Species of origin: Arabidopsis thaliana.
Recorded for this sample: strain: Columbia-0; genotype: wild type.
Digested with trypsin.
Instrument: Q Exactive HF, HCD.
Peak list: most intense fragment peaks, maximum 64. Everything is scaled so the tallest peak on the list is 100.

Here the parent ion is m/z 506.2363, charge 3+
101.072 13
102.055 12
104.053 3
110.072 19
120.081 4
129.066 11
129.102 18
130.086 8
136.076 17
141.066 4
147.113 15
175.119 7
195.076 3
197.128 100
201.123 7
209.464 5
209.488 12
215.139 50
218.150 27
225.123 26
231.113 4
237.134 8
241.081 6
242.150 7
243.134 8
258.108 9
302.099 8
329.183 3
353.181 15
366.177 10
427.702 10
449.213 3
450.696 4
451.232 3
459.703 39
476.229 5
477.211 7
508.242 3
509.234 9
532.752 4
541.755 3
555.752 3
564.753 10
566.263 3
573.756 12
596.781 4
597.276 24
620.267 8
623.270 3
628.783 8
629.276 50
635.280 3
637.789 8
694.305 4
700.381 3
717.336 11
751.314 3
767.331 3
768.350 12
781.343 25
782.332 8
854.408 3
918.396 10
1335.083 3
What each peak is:
y1 +K: 147.113
y2 +A: 218.150
y4 +EE: 476.229
y5 +M(ox): 623.270
y6 +A: 694.305
y7 +S: 781.343
y8 +H: 918.396
y8^2: 459.703
y9^2 +V: 509.234
y10^2 +E: 573.756
y11^2 +Q: 637.789
b2 +EL: 243.134
y1-H2O: 129.102
y1-NH3: 130.086
y2-NH3: 201.123
y3-H2O: 329.183
y7-CH4SO: 717.336
y8-CH4SO^2: 427.702
y8-H2O^2: 450.696
y10-CH4SO^2: 541.755
y10-H2O^2: 564.753
y11-H2O^2: 628.783
y11-NH3^2: 629.276
b2-H2O: 225.123
b3-H2O: 353.181
a1: 102.055
a2: 215.139
int. VH: 237.134
int. LQ: 242.150
int. QE: 258.108
int. EVH: 366.177
Imm-Q: 101.072
Imm-M: 104.053
Imm-H: 110.072
Putative IDs:
1. ELQEVHSAM(ox)EEAK, very high, 99%
Precursor mass error: -0.3 ppm | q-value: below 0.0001 | Order not shown by the fragments: E1-L2